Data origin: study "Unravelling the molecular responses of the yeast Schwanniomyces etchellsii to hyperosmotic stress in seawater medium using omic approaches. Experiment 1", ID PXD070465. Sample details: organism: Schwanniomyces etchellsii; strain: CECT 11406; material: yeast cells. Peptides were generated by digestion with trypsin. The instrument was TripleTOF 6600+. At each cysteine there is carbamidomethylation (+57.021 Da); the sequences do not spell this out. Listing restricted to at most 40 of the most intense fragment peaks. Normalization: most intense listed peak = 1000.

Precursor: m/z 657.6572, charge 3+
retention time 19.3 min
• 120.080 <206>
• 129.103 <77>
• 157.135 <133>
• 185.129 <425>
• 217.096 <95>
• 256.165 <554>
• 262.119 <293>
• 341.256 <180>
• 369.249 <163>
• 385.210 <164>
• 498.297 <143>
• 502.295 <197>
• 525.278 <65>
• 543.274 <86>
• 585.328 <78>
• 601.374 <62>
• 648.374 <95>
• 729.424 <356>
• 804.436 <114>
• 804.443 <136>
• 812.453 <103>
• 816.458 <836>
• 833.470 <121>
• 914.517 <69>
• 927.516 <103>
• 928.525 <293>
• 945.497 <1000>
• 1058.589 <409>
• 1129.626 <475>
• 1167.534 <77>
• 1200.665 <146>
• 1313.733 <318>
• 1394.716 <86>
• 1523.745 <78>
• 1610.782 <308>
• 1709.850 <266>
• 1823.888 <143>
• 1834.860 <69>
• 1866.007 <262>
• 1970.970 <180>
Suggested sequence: FNVSEAFEKDPQRFEK (confidence 0.90)
Precursor mass error: -1.8 ppm
Share of listed intensity explained: 20%
Order not fixed by the main ion series: A6-D10, P11-K16
Assigned peaks: 804.436 [y6], 1394.716 [y11], 1523.745 [y12 +E], 1610.782 [y13 +S], 1709.850 [y14 +V], 1823.888 [y15 +N], 262.119 [b2 +FN], 1167.534 [b10], 129.103 [y1-18], 1970.970 [p], 120.080 [imm. F]
Probable co-eluting peptide: IAALESAGVVVER (2+), giving 185.129 [b2], 256.165 [b3], 369.249 [b4], 502.295 [y4], 585.328 [b6], 729.424 [y7], 812.453 [b9], 816.458 [y8], 945.497 [y9], 1058.589 [y10], 1129.626 [y11], 1200.665 [y12]